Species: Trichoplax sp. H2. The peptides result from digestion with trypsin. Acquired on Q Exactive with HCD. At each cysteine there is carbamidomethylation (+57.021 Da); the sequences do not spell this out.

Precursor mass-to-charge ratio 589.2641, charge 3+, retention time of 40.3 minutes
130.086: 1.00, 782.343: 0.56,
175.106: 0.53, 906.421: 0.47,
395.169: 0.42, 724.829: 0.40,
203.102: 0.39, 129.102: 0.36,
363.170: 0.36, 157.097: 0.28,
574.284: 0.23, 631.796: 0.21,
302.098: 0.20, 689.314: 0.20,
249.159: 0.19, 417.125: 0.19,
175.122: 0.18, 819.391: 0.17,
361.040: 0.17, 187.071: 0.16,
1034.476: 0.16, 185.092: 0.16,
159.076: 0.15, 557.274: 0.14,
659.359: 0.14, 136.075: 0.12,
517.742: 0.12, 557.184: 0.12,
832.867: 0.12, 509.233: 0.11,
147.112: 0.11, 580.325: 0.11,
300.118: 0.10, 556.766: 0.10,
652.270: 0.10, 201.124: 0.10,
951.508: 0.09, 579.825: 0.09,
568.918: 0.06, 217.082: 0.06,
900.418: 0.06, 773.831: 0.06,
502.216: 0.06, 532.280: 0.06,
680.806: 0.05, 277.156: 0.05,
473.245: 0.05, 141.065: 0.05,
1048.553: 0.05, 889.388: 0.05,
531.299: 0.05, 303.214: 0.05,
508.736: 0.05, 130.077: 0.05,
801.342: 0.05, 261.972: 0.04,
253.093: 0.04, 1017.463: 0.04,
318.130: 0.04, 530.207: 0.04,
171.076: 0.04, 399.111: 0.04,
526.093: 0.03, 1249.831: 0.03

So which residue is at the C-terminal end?
The residue is arginine (R).

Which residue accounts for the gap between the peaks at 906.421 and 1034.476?
Peak-to-peak difference 128.055; matches glutamine (Q), residue mass 128.059.

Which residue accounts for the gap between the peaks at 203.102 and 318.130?
Delta = 115.028; match: aspartate (D) (residue mass 115.027).

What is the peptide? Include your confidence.
TTDADDLQSCQNNKR
ID confidence: 0.99
Lower-ranked matches: nothing close

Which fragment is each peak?
DA-28 internal	159.08
a2	175.11
y1	175.12
b2-18	185.09
DA internal	187.07
b2	203.10
TD internal	217.08
b3-18	300.12
DAD internal	302.10
y2	303.21
b3	318.13
DADD internal	417.13
y8-18^2+	508.74
y8-17^2+	509.23
y8^2+	517.74
y4	531.30
y9^2+	574.28
y10^2+	631.80
y5	659.36
y11-17^2+	680.81
y11^2+	689.31
y12^2+	724.83
y13-17^2+	773.83
y13^2+	782.34
y6	819.39
y14^2+	832.87
y7-17	889.39
y7	906.42
y8-17	1017.46
y8	1034.48

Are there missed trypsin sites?
Missed sites: 1, after K14.

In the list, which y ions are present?
y1, y2, y4, y5, y6, y7, y8, y9, y10, y11, y12, y13 and y14.

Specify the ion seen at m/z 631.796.
The peak at m/z 631.796 is assigned to y10^2+, which represents the last 10 residues (DLQSCQNNKR), charge 2+.

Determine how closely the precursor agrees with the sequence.
By calculation the m/z is 589.2638, which means an error of +0.4 ppm.